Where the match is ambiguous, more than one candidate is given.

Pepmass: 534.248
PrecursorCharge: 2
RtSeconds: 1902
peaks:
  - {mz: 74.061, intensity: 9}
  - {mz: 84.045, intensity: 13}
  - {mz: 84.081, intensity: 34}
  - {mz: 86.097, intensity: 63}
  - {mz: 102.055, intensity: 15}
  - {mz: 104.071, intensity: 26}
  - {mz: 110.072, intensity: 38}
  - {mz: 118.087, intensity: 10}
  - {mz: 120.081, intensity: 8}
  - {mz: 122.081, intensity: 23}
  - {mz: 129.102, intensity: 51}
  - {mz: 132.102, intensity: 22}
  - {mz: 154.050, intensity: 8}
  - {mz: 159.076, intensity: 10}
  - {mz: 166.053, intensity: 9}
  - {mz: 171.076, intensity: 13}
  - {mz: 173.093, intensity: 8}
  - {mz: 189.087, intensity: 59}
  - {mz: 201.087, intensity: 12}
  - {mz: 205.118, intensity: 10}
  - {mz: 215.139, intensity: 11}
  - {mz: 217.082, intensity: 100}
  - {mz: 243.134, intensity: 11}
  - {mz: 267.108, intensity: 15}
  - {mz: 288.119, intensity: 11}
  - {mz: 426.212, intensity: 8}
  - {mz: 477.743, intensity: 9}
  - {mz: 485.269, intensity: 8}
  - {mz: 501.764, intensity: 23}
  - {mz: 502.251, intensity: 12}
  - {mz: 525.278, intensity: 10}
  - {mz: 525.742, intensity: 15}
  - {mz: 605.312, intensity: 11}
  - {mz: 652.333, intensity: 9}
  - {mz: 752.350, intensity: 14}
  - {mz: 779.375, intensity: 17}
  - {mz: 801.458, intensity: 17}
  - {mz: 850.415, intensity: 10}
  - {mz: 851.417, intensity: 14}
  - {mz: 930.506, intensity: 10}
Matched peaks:
132.102: y1 +I
605.312: y5
752.350: y6 +M[Oxidation]
851.417: y7 +V
426.212: y7(2+)
217.082: b2 +SE
243.134: y2-H2O
189.087: a2
502.251: p-CH4SO(2+)
525.742: p-NH3(2+)
84.045: immonium E-H2O
84.081: immonium K-NH3
86.097: immonium L/I
102.055: immonium E
Interpretation: SEVM[Oxidation]SKEEI (almost certain, 99%)
Elemental formula: C43H74N10O19S; Matched intensity: 50%; Bonds covered: 4 of 8; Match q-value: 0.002; Protein's organism: Homo sapiens; Neutral mass: 1066.481 Da

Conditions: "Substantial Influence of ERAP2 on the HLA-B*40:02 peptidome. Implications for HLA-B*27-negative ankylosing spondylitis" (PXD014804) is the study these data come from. The sample was taken from Homo sapiens. Sample details: strain: HMy2.C1R transfected with HLA-B*40:02; material: B lymphoblastoid cells; extract: HLA class I-bound peptides (W6/32 immunoaffinity, acid elution). Enzyme: none (no digestion step). Recorded with HCD fragmentation (instrument: Q Exactive).